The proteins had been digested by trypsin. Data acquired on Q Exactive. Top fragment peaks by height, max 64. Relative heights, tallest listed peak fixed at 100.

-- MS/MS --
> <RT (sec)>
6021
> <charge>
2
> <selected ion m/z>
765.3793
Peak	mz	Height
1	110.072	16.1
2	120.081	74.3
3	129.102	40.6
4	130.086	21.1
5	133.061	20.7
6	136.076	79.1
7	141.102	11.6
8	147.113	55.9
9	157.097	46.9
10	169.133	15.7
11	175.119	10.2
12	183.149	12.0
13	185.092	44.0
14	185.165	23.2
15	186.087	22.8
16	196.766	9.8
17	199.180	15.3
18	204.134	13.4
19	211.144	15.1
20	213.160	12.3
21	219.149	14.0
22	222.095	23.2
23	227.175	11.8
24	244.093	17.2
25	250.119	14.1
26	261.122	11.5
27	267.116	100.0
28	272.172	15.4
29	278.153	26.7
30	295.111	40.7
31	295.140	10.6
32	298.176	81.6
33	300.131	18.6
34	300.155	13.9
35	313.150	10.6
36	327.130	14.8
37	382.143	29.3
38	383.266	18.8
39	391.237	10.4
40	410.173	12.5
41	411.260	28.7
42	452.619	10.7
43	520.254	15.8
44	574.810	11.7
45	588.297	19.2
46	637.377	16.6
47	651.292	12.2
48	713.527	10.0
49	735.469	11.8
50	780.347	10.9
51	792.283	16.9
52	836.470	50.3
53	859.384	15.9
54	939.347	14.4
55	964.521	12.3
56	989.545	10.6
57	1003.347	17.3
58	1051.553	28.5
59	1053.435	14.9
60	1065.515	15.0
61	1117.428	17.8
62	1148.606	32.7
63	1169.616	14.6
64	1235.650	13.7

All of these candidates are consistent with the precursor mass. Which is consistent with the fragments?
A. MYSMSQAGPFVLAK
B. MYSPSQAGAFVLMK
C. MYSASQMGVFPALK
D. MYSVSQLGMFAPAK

B.

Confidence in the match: firm
Identified fragments: 147.113 is y1, 278.153 is y2, 391.237 is y3, 637.377 is y5, 836.470 is y8, 964.521 is y9, 1051.553 is y10, 1148.606 is y11, 574.810 is y11++, 1235.650 is y12, 295.111 is b2, 382.143 is b3, 129.102 is y1-H2O, 130.086 is y1-NH3, 267.116 is a2, 157.097 is int. SP-CO, 185.092 is int. SP, 185.165 is int. VL-CO, 213.160 is int. VL, 295.140 is int. PSQ-H2O, 313.150 is int. PSQ, 120.081 is immonium F, 136.076 is immonium Y